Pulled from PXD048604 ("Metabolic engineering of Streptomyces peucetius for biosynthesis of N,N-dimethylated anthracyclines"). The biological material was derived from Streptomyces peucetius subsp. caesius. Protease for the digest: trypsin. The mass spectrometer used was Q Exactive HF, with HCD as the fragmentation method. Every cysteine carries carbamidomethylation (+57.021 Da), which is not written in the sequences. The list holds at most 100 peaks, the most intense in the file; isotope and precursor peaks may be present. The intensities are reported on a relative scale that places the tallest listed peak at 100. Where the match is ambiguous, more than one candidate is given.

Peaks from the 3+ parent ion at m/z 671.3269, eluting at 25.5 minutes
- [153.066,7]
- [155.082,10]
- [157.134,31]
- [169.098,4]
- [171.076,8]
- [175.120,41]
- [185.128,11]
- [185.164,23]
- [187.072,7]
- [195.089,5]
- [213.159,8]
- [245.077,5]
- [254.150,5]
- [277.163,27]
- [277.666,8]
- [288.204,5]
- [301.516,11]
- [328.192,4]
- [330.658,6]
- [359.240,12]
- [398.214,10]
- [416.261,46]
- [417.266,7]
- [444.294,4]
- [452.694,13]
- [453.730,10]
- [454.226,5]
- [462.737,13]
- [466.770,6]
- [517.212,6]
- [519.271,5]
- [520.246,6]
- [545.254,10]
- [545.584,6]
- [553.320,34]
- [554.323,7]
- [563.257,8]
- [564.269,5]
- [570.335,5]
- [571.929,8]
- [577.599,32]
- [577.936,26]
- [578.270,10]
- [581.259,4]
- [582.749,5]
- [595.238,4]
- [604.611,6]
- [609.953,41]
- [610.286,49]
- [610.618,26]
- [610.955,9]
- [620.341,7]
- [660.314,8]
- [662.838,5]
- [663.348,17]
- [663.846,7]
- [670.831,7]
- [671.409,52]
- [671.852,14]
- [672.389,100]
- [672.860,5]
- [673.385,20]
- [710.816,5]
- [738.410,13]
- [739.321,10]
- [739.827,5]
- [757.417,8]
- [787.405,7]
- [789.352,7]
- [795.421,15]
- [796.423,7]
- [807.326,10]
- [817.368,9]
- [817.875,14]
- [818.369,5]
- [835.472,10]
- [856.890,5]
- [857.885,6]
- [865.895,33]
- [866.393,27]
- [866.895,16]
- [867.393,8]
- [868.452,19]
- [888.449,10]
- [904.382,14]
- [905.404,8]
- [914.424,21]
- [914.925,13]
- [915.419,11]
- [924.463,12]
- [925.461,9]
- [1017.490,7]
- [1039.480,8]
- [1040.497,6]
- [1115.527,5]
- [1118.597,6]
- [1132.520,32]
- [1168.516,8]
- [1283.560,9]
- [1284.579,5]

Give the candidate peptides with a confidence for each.
1) ALPPGVGHDEDEGGQHGAIR, 0.99

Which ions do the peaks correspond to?
y18 3+ 13C 610.286; y4 416.261; y1 175.120; y18 3+ 609.953; y5 553.320; y17 2+ 865.895; y17 3+ 577.599; a2 157.134; y5 2+ 277.163; y17 2+ 13C 866.393; y17 3+ 13C 577.936; y18 3+ 13C2 610.618; y18 2+ 914.424; y17 2+ 13C2 866.895; y8 795.421; y16 2+ 13C 817.875; y9 2+ 462.737; y18 2+ 13C 914.925; y3 359.240; y9 924.463; b2 185.128; y18 2+ 13C2 915.419; y8 2+ 398.214; y17 3+ 13C2 578.270; y9-H2O 2+ 453.730; y14 2+ 739.321; internal PG 155.082; y9 13C 925.461; y16 2+ 817.368; y18 3+ 13C3 610.955; y12 1283.560; y5 2+ 13C 277.666; y10 1039.480; y17 2+ 13C3 867.393; internal PGVGHD 563.257; y5 13C 554.323; y4 13C 417.266; y8 13C 796.423; internal EG 187.072; y10 2+ 520.246; y16 2+ 13C2 818.369; y14 2+ 13C 739.827; y17-H2O 2+ 856.890; internal DE 245.077; internal PGV 254.150; y9-NH3 2+ 454.226; y13 2+ 710.816; internal GH 195.089; y2 288.204